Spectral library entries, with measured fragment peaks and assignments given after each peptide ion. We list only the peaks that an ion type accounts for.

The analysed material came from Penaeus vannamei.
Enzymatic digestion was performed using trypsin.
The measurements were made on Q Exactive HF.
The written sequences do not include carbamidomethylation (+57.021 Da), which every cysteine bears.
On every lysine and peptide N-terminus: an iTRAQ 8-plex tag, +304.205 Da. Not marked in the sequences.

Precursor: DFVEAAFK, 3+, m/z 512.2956
    {102.055, 305} "imm E"
    {201.087, 65} "internal EA"
    {229.119, 67} "internal VE"
    {299.695, 209} "y2++"
    {420.236, 613} "b1+"
    {451.315, 999} "y1+"
    {539.309, 165} "a2+"
    {567.305, 980} "b2+"
    {598.383, 544} "y2+"
    {638.378, 106} "a3+"
    {666.372, 596} "b3+"
    {669.421, 217} "y3+"
    {740.463, 115} "y4+"
    {767.418, 62} "a4+"
    {795.416, 667} "b4+"
    {866.455, 254} "b5+"
    {937.492, 100} "b6+"
Probability correct: 0.99

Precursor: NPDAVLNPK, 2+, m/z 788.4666
    {391.257, 80} "a1+"
    {419.252, 999} "b1+"
    {451.316, 157} "y1+"
    {516.307, 50} "b2+"
    {548.368, 703} "y2+"
    {631.332, 153} "b3+"
    {662.411, 115} "y3+"
    {702.371, 125} "b4+"
    {775.496, 104} "y4+"
    {779.957, 64} "precursor-NH3++"
    {801.438, 168} "b5+"
    {914.522, 90} "b6+"
    {945.601, 69} "y6+"
    {1028.566, 182} "b7+"
    {1157.678, 182} "y8+"
Probability correct: 0.99

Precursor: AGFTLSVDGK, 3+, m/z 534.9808
    {376.245, 371} "b1+"
    {433.267, 369} "b2+"
    {451.314, 999} "y1+"
    {508.337, 881} "y2+"
    {552.352, 350} "a3+"
    {580.338, 571} "b3+"
    {623.365, 756} "y3+"
    {663.374, 498} "b4-H2O+"
    {681.386, 497} "b4+"
    {863.490, 400} "b6-H2O+"
Probability correct: 0.99

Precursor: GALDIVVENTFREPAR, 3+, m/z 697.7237
    {175.119, 999} "y1+"
    {343.209, 701} "y3+"
    {362.232, 254} "b1+"
    {433.267, 259} "b2+"
    {495.759, 364} "y8++"
    {661.380, 809} "b4+"
    {715.892, 616} "y12++"
    {774.466, 377} "b5+"
    {873.535, 248} "b6+"
Probability correct: 0.99

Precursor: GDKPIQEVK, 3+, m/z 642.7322
    {305.209, 603} "tag ion"
    {362.229, 334} "b1+"
    {451.316, 999} "y1+"
    {455.282, 573} "b3++"
    {477.258, 945} "b2+"
    {550.387, 254} "y2+"
    {560.354, 257} "b5++"
    {624.388, 249} "b6++"
    {679.429, 214} "y3+"
    {688.901, 348} "b7++"
    {725.469, 289} "y7++"
    {892.539, 364} "b3-NH3+"
    {1017.621, 251} "y6+"
Probability correct: 0.99